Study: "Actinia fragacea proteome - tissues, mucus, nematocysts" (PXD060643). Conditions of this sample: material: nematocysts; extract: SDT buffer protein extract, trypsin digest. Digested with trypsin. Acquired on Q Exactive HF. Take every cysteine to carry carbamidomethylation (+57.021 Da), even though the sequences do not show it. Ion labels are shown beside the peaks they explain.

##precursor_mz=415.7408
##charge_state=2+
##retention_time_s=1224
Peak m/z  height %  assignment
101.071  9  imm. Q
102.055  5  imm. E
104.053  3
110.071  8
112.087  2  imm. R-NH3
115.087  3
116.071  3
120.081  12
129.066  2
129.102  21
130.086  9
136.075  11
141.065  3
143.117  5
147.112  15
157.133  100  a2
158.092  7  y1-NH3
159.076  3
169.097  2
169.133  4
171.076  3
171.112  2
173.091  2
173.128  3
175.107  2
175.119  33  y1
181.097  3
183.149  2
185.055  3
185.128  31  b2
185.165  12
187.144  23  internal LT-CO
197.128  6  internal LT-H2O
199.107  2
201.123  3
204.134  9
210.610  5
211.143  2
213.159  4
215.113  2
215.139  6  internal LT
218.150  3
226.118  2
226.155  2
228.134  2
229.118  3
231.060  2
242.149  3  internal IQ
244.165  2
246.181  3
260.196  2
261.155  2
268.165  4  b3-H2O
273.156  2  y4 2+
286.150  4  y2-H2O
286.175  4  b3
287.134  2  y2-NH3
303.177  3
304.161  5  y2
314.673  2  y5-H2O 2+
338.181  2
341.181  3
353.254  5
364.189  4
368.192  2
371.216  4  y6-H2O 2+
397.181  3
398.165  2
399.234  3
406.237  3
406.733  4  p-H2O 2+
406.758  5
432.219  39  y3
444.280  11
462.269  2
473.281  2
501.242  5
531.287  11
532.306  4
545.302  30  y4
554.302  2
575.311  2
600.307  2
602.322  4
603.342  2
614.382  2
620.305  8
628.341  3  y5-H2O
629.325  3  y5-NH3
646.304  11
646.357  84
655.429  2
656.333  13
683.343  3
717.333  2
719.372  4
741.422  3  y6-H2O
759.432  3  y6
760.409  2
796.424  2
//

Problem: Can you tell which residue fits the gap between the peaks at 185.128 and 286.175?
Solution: The distance between the peaks is 101.047, which fits the residue mass of threonine (T), 101.048.

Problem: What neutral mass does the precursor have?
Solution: With 1.00728 as the proton mass, (m/z − 1.00728) × 2 = 829.467 Da.

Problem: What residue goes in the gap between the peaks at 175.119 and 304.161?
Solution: Subtraction gives 129.042, which matches the residue mass of glutamate (E) (129.043).

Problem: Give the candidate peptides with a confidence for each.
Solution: ALTIQER (99%)

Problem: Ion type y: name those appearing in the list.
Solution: y1, y2, y3, y4 and y6.

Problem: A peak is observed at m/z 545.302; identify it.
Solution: The peak at m/z 545.302 belongs to y4, i.e. the last 4 residues (IQER), charge 1+.

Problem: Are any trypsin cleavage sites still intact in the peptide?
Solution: No, none.